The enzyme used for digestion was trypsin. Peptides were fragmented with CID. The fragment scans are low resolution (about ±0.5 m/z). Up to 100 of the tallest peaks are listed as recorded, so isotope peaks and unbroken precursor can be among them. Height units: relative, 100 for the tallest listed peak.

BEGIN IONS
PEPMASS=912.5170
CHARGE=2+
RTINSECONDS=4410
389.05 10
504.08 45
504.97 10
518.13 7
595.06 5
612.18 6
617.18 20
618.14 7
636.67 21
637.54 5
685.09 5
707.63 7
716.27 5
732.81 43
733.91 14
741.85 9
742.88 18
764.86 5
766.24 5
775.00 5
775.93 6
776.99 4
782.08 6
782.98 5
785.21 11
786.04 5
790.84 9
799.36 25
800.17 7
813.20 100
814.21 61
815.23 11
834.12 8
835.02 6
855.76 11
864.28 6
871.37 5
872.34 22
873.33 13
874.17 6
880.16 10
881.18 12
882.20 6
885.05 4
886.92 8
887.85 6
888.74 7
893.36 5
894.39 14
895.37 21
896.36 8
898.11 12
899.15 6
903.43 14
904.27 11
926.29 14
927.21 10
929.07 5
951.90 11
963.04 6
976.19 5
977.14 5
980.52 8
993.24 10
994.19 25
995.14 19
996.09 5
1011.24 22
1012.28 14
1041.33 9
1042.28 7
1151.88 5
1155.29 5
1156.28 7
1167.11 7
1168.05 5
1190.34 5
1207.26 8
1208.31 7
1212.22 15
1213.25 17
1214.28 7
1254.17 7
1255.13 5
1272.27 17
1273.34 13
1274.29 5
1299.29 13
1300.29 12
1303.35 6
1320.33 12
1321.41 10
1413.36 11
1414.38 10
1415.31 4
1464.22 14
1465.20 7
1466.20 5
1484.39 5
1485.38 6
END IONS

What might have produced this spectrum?
LLIANSGNDLPVIDLTR
Confidence: almost certain, 99%

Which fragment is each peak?
mz,ion
389.05,y3 +LTR
504.08,y4 +D
617.18,y5 +I
716.27,y6 +V
813.20,y7 +P
926.29,y8 +L
1041.33,y9 +D
1155.29,y10 +N
1212.22,y11 +G
1299.29,y12 +S
1413.36,y13 +N
1484.39,y14 +A
742.88,y14++
799.36,y15++ +I
855.76,y16++ +L
612.18,b6
898.11,b9 +GND
1011.24,b10 +L
1320.33,b13 +PVI
595.06,b6-NH3
766.24,b8-NH3
880.16,b9-H2O
881.18,b9-NH3
993.24,b10-H2O
994.19,b10-NH3
1190.34,b12-NH3
903.43,precursor-H2O++
504.97,y4 13C
618.14,y5 13C
814.21,y7 13C
882.20,b9-NH3 13C
899.15,b9 13C
927.21,y8 13C
995.14,b10-NH3 13C
1012.28,b10 13C
1042.28,y9 13C
1300.29,y12 13C
1321.41,b13 13C
1414.38,y13 13C
1485.38,y14 13C

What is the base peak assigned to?
m/z 813.20, ion y7, the last 7 residues (PVIDLTR), charge 1+.

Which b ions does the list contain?
b6, b9, b10 and b13.

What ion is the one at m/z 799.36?
Ion y15++ is the peak at m/z 799.36: the last 15 residues (IANSGNDLPVIDLTR), charge 2+.

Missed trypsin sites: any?
There are none.